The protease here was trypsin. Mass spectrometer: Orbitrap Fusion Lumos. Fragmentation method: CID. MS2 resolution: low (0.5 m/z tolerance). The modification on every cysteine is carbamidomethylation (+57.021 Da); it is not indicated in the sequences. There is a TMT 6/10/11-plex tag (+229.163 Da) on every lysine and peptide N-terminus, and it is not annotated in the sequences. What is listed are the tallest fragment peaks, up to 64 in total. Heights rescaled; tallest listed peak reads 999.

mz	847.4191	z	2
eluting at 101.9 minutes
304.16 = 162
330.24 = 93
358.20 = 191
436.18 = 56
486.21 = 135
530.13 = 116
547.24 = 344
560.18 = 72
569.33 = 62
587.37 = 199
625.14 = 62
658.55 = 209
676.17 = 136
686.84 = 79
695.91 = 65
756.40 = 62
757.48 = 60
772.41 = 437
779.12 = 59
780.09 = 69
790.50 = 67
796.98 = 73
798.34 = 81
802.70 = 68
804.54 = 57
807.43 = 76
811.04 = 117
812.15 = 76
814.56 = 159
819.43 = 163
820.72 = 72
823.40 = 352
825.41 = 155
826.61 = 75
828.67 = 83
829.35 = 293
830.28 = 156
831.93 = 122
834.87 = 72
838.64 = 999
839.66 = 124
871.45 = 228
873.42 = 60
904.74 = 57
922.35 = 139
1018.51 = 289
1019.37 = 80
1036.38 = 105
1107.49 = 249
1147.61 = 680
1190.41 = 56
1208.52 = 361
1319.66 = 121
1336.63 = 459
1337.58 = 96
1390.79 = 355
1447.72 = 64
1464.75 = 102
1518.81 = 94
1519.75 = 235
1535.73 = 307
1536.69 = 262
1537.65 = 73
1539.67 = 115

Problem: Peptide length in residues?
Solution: Peptide length = 12 residues.

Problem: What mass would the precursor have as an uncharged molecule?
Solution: In daltons, 1692.824, from (m/z − 1.00728) × 2.

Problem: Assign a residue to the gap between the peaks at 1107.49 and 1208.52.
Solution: They sit 101.03 apart, and that matches threonine (T) (residue mass 101.05).

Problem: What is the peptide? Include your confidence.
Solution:
1. QQTANVFENEER, probability 99%

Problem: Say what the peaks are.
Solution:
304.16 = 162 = y2
330.24 = 93 = a1
358.20 = 191 = b1
436.18 = 56 = n/a
486.21 = 135 = b2
530.13 = 116 = y4-NH3
547.24 = 344 = y4
560.18 = 72 = n/a
569.33 = 62 = b3-H2O
587.37 = 199 = b3
625.14 = 62 = n/a
658.55 = 209 = b4
676.17 = 136 = y5
686.84 = 79 = n/a
695.91 = 65 = n/a
756.40 = 62 = n/a
757.48 = 60 = n/a
772.41 = 437 = b5
779.12 = 59 = n/a
780.09 = 69 = n/a
790.50 = 67 = n/a
796.98 = 73 = n/a
798.34 = 81 = n/a
802.70 = 68 = n/a
804.54 = 57 = n/a
807.43 = 76 = n/a
811.04 = 117 = n/a
812.15 = 76 = n/a
814.56 = 159 = n/a
819.43 = 163 = n/a
820.72 = 72 = n/a
823.40 = 352 = y6
825.41 = 155 = n/a
826.61 = 75 = n/a
828.67 = 83 = n/a
829.35 = 293 = n/a
830.28 = 156 = n/a
831.93 = 122 = n/a
834.87 = 72 = n/a
838.64 = 999 = precursor-H2O^2
839.66 = 124 = n/a
871.45 = 228 = b6
873.42 = 60 = n/a
904.74 = 57 = n/a
922.35 = 139 = y7
1018.51 = 289 = b7
1019.37 = 80 = n/a
1036.38 = 105 = y8
1107.49 = 249 = y9
1147.61 = 680 = b8
1190.41 = 56 = y10-H2O
1208.52 = 361 = y10
1319.66 = 121 = y11-NH3
1336.63 = 459 = y11
1337.58 = 96 = y11 13C
1390.79 = 355 = b10
1447.72 = 64 = n/a
1464.75 = 102 = n/a
1518.81 = 94 = n/a
1519.75 = 235 = b11
1535.73 = 307 = n/a
1536.69 = 262 = n/a
1537.65 = 73 = n/a
1539.67 = 115 = n/a

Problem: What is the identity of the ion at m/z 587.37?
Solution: What appears at m/z 587.37 is b3, namely the first 3 residues (QQT), charge 1+.

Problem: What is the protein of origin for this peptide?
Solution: Gamma-soluble NSF attachment protein (Napg, A6IXL2), residues 138 to 149; the same sequence is also encoded elsewhere (other genes: 1).

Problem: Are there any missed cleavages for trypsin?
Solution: Zero missed sites.

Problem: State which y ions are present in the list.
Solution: y2, y4, y5, y6, y7, y8, y9, y10 and y11.